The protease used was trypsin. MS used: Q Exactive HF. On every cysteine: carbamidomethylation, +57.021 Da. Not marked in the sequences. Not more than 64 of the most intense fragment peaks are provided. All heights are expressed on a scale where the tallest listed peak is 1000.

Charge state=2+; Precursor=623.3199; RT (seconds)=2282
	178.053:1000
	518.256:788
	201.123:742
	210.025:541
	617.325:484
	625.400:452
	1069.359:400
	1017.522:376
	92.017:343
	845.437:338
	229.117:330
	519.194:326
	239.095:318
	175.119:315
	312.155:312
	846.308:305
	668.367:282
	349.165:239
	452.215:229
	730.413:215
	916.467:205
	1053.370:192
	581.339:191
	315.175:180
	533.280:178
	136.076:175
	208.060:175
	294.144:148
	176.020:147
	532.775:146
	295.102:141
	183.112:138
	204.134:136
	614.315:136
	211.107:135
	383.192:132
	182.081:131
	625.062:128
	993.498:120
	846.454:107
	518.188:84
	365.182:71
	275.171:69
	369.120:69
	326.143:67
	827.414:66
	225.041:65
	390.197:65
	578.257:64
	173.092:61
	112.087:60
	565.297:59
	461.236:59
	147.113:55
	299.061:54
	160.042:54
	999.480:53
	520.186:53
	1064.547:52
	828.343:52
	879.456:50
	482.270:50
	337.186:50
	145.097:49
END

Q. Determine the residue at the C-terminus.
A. K (lysine).

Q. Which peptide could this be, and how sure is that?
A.
  EVTAS[Formyl]LVGADAGK (strong)

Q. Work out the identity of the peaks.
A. 147.113 -> y1; 201.123 -> a2; 204.134 -> y2; 211.107 -> b2-H2O; 229.117 -> b2; 275.171 -> y3; 312.155 -> b3-H2O; 383.192 -> b4-H2O; 390.197 -> y4; 461.236 -> y5; 518.256 -> y6; 614.315 -> precursor-H2O 2+; 617.325 -> y7; 730.413 -> y8; 845.437 -> y9; 916.467 -> y10; 1017.522 -> y11

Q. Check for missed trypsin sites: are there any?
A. Missed sites: 0.